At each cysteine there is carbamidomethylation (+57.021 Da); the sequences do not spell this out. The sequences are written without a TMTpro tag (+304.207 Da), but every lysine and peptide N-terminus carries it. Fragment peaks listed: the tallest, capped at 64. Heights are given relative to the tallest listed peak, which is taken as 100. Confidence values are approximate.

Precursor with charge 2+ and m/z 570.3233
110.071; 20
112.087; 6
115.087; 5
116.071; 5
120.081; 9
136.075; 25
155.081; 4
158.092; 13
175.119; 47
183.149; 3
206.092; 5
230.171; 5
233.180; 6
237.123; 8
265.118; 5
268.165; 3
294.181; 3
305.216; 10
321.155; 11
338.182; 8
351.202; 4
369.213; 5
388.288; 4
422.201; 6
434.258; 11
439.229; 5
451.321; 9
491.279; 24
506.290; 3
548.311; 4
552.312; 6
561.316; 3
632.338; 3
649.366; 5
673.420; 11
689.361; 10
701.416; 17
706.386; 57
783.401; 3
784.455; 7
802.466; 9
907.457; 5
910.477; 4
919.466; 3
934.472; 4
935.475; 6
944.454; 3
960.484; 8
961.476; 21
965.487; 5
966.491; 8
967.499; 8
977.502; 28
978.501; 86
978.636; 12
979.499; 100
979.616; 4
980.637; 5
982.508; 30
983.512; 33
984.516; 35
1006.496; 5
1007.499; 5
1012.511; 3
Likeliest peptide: EGPLTYR - 0.99
Mods: only the fixed ones; Chemical formula: C45[13C]7H83N11[15N]2O15; Calculated monoisotopic mass: 1138.6307 Da; Share of listed intensity explained: 36%; Cleavages seen: 6 of 6; Protein: Paladin (PALD1, Q9ULE6); Location: 593-599; Protein's organism: Homo sapiens; Observed mass: 1138.632 Da; Stretches of unproven order: none
Annotation: y1 = 175.12; y2 = 338.18; y3 = 439.23; y4 = 552.31; y5 = 649.37; y6 = 706.39; b1 = 434.26; b2 = 491.28; b4 = 701.42; b5 = 802.47; y1-NH3 = 158.09; y2-NH3 = 321.16; y3-NH3 = 422.20; y5-NH3 = 632.34; y6-NH3 = 689.36; b5-H2O = 784.46; a4 = 673.42; p-H2O 2+ = 561.32; int GPL = 268.17; int GPLT = 369.21; R-NH3 immonium = 112.09; Y immonium = 136.08; cleaved tag = 305.22

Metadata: Sample from Homo sapiens. Proteolysis: trypsin. The peptide ions were fragmented by HCD.